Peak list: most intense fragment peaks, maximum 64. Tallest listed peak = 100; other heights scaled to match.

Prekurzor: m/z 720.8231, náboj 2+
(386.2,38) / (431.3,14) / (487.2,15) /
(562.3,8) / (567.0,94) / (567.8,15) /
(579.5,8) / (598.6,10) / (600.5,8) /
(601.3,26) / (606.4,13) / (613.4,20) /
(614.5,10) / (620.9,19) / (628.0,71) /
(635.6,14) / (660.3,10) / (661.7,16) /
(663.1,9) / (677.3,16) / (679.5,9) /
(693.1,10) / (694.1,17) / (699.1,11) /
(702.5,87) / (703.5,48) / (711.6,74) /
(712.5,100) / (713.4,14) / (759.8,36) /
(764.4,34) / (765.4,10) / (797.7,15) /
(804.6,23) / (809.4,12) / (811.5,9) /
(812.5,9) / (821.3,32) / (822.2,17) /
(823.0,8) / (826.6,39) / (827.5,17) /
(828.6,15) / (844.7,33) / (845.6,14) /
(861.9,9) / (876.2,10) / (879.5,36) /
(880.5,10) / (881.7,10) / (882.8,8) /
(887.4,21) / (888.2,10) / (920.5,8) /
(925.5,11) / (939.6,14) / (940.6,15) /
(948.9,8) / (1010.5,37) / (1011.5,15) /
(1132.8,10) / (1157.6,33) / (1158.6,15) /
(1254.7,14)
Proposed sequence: WPFMDYNTPGGR
Posterior probability: 0.99
Mods: none | Theoretical neutral mass: 1439.6292 Da | Explained intensity: 33% | Bonds covered: 8 of 11 | Organism: Chlamydomonas reinhardtii | Measured neutral mass: 1439.632 Da | Order taken from the database: P9-R12
Annotation:
(386.2,38) (y4) / (431.3,14) (b3) / (487.2,15) (y5) /
(562.3,8) (b4) / (567.0,94) (?) / (567.8,15) (?) /
(579.5,8) (y10^2) / (598.6,10) (?) / (600.5,8) (?) /
(601.3,26) (y6) / (606.4,13) (?) / (613.4,20) (?) /
(614.5,10) (?) / (620.9,19) (?) / (628.0,71) (y11^2) /
(635.6,14) (?) / (660.3,10) (?) / (661.7,16) (?) /
(663.1,9) (?) / (677.3,16) (b5) / (679.5,9) (?) /
(693.1,10) (?) / (694.1,17) (?) / (699.1,11) (?) /
(702.5,87) (?) / (703.5,48) (?) / (711.6,74) (precursor-H2O^2) /
(712.5,100) (?) / (713.4,14) (?) / (759.8,36) (?) /
(764.4,34) (y7) / (765.4,10) (y7 13C) / (797.7,15) (?) /
(804.6,23) (?) / (809.4,12) (?) / (811.5,9) (?) /
(812.5,9) (?) / (821.3,32) (?) / (822.2,17) (?) /
(823.0,8) (?) / (826.6,39) (?) / (827.5,17) (?) /
(828.6,15) (?) / (844.7,33) (?) / (845.6,14) (?) /
(861.9,9) (?) / (876.2,10) (?) / (879.5,36) (y8) /
(880.5,10) (y8 13C) / (881.7,10) (?) / (882.8,8) (?) /
(887.4,21) (?) / (888.2,10) (?) / (920.5,8) (?) /
(925.5,11) (?) / (939.6,14) (?) / (940.6,15) (?) /
(948.9,8) (?) / (1010.5,37) (y9) / (1011.5,15) (y9 13C) /
(1132.8,10) (?) / (1157.6,33) (y10) / (1158.6,15) (y10 13C) /
(1254.7,14) (y11)

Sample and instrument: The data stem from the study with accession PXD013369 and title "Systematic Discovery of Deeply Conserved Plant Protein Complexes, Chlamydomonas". Material from Chlamydomonas reinhardtii was analysed. Recorded for this sample: run type: fraction series; strain: UTEX 2337 (cell wall-less); material: whole cells; extract: nuclear extract (CelLytic PN kit); method: size exclusion fractionation (BioSep-SEC-s4000), Orbitrap Fusion; fraction: 27. Proteins were digested with trypsin. MS2 resolution: low (0.5 m/z tolerance).